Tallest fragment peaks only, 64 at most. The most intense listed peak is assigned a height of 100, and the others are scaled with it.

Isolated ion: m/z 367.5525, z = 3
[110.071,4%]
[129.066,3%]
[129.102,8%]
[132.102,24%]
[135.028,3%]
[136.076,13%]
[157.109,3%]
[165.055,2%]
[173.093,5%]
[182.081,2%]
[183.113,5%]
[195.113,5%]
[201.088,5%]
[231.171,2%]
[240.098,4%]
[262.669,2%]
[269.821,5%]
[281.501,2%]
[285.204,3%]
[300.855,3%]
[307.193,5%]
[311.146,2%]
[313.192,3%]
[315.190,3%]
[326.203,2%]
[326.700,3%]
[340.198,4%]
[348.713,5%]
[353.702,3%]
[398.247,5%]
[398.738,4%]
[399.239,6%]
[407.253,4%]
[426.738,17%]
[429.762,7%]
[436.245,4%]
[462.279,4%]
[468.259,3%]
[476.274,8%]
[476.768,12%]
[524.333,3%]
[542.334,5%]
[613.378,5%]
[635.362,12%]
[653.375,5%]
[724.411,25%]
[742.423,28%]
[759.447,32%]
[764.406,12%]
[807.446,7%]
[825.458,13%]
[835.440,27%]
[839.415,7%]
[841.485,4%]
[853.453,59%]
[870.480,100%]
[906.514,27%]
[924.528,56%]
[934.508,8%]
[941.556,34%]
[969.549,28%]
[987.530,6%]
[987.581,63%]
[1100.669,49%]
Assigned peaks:
132.102  y1
231.171  y2
285.204  b2
613.378  b5
307.193  b5^2
742.423  b6
870.480  b7
969.549  b8
524.333  b4-H2O
262.669  b4-H2O^2
724.411  b6-H2O
853.453  b7-NH3
426.738  b7-H2O^2
476.274  b8-H2O^2
476.768  b8-NH3^2
941.556  a8
Rank 1: RKKEAEQVL (prob. 0.99)
Modified residues: none; Chemical formula: C47H85N15O15; Mass error: +0.6 ppm; Cleavages seen: 5 of 8; Residues whose order the peaks leave open: R1-K2, K3-A5

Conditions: The sample derives from Homo sapiens. Digestion enzyme: none used. MS instrument: Orbitrap Ascend.